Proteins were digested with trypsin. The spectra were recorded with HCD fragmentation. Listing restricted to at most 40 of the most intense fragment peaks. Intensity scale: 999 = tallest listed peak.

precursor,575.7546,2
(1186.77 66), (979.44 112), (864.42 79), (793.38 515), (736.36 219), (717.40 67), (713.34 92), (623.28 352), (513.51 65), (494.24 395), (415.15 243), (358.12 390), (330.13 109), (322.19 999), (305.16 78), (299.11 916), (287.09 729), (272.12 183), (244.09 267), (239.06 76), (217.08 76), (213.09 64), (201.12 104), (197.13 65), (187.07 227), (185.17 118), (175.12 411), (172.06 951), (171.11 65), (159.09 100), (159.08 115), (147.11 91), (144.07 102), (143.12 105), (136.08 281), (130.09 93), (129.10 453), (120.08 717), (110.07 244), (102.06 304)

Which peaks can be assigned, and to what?
102.06 immonium E, 120.08 immonium F, 143.12 GL-CO internal, 144.07 a1, 159.08 DA-CO internal, 171.11 GL internal, 172.06 b1, 175.12 y1, 187.07 DA internal, 244.09 DAG internal, 287.09 b2, 305.16 y2-NH3, 322.19 y2, 330.13 a3, 358.12 b3, 415.15 b4, 494.24 y4, 623.28 y5, 736.36 y6, 793.38 y7, 864.42 y8, 979.44 y9

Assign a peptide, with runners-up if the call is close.
(ac)-EDAGLEGDFR
ID confidence: almost certain